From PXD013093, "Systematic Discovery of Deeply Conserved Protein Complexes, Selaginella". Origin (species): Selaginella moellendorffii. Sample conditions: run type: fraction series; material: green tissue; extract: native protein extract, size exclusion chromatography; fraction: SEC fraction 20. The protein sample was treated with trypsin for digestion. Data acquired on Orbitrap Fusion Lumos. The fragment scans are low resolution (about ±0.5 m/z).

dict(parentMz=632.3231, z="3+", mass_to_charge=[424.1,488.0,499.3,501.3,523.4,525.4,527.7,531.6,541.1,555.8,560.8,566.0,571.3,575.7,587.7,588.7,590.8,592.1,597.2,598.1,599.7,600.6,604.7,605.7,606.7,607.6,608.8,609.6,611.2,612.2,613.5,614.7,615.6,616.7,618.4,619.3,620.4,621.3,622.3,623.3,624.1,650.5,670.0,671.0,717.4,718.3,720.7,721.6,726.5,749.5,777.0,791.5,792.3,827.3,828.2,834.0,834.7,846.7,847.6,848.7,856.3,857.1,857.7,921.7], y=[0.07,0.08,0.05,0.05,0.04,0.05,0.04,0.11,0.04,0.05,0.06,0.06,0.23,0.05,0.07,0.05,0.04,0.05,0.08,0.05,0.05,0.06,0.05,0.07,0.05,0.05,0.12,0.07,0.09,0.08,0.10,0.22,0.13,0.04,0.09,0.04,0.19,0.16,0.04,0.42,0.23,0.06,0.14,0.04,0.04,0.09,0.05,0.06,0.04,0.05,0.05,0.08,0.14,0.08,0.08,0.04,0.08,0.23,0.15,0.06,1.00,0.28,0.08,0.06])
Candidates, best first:
- AIEM(ox)M(ox)LLSKPVTSEEGK: almost certain
Calculated monoisotopic mass: 1893.9428 Da; Precursor mass error: +2.5 ppm; Share of listed intensity explained: 35%; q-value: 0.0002
Fragment annotation:
ion	m/z
y7	749.5
y9^2	488.0
y10^2	531.6
y13^2	718.3
y15^2	856.3
y15^3	571.3
y16^3	608.8
b11^2	623.3
b15^2	846.7